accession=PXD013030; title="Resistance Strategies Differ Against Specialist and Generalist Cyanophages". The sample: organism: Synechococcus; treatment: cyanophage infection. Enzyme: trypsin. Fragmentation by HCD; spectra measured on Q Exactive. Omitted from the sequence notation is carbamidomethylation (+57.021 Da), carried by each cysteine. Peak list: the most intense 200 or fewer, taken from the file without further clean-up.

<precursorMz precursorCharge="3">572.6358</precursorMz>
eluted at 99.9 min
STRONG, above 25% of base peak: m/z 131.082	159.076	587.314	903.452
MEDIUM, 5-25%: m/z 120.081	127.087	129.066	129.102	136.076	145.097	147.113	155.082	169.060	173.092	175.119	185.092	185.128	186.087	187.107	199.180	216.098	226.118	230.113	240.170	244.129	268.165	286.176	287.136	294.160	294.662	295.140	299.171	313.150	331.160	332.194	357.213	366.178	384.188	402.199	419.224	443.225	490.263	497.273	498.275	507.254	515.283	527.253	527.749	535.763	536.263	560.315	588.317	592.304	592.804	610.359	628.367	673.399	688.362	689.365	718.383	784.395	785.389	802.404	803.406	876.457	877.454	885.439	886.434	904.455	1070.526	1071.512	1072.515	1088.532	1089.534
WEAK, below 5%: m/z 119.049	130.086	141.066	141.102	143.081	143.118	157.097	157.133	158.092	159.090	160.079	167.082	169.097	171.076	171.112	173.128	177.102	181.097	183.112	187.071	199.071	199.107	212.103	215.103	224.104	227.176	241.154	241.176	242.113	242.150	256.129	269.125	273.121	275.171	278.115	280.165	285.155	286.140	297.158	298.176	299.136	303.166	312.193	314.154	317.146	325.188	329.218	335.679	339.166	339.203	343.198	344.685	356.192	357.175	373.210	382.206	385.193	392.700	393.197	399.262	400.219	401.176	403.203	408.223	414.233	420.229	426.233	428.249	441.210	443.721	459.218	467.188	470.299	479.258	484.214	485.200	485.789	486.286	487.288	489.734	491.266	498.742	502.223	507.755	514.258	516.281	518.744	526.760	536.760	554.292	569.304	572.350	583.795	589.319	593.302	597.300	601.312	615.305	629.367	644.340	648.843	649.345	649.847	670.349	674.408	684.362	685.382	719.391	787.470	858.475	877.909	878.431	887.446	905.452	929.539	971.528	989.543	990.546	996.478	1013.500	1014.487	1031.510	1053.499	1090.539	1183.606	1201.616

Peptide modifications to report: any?
Negative.

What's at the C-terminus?
K (lysine).

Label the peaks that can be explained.
129.066 → internal-GA
129.102 → y1-H2O+
130.086 → y1-NH3+
131.082 → a2+
141.066 → b2-H2O+
141.102 → internal-PA-CO
143.081 → internal-AA
143.118 → internal-IG-CO
145.097 → internal-AT-CO
147.113 → y1+
155.082 → internal-AT-H2O
157.133 → internal-AL-CO
158.092 → internal-GQ-CO
159.076 → b2+
160.079 → b2+ isotope
169.097 → internal-PA
171.112 → internal-IG
173.092 → internal-AT
181.097 → internal-TP-H2O
185.128 → internal-AL
186.087 → internal-GQ
199.107 → internal-TP
199.180 → internal-LI-CO
212.103 → b3-H2O+
216.098 → internal-TN
226.118 → internal-AAT-H2O
227.176 → internal-LI
230.113 → b3+
244.129 → internal-AAT
256.129 → internal-PAS
268.165 → internal-TAL-H2O
269.125 → internal-GQT-H2O
273.121 → internal-ASGG
275.171 → y3+
285.155 → y7-H2O++
286.176 → internal-TAL
287.136 → internal-GQT
294.160 → y7++
294.662 → y7++ isotope
299.136 → internal-TNT-H2O
299.171 → internal-IGQ
303.166 → a4+
313.150 → b4-H2O+
314.154 → b4-H2O+ isotope
317.146 → internal-TNT
331.160 → b4+
332.194 → y4+
335.679 → y8-H2O++
344.685 → y8++
357.175 → internal-TPAS
357.213 → internal-ATAL
384.188 → b5-H2O+
385.193 → b5-H2O+ isotope
392.700 → y9-H2O++
393.197 → y9-NH3++
399.262 → internal-TALI
400.219 → internal-IGQT
401.176 → internal-GQTN
402.199 → b5+
403.203 → b5+ isotope
419.224 → y5+
420.229 → y5+ isotope
441.210 → internal-PASGGA
443.225 → y10-H2O++
443.721 → y10-NH3++
487.288 → a6+
490.263 → y6+
491.266 → y6+ isotope
497.273 → b6-H2O+
498.275 → b6-H2O+ isotope
507.254 → y11-H2O++
507.755 → y11-H2O++ isotope
515.283 → b6+
535.763 → y12-H2O++
536.263 → y12-H2O++ isotope
536.760 → y12-H2O++ 2nd isotope
569.304 → y7-H2O+
587.314 → y7+
588.317 → y7+ isotope
589.319 → y7+ 2nd isotope
592.304 → y13-H2O++
592.804 → y13-H2O++ isotope
593.302 → y13-H2O++ 2nd isotope
601.312 → y13++
610.359 → b7-H2O+
628.367 → b7+
629.367 → b7+ isotope
648.843 → y14-H2O++
649.345 → y14-NH3++
649.847 → y14-NH3++ isotope
670.349 → y8-H2O+
684.362 → y15-H2O++
685.382 → b8+
688.362 → y8+
689.365 → y8+ isotope
784.395 → y9-H2O+
802.404 → y9+
803.406 → y9+ isotope
885.439 → y10-H2O+
903.452 → y10+
904.455 → y10+ isotope
905.452 → y10+ 2nd isotope
1013.500 → y11-H2O+
1014.487 → y11-NH3+
1031.510 → y11+
1070.526 → y12-H2O+
1071.512 → y12-NH3+
1072.515 → y12-NH3+ isotope
1088.532 → y12+
1089.534 → y12+ isotope
1090.539 → y12+ 2nd isotope
1183.606 → y13-H2O+
1201.616 → y13+

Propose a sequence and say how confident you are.
SAATALIGQTNTPASGGAK [0.99]

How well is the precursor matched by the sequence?
Referenced to the computed m/z of 572.6356, the error is +0.3 ppm.

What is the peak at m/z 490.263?
The ion y6+ gives the peak at m/z 490.263; it corresponds to the last 6 residues (ASGGAK), charge 1+.

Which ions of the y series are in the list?
y1, y3, y4, y5, y6, y7, y8, y9, y10, y11, y12 and y13.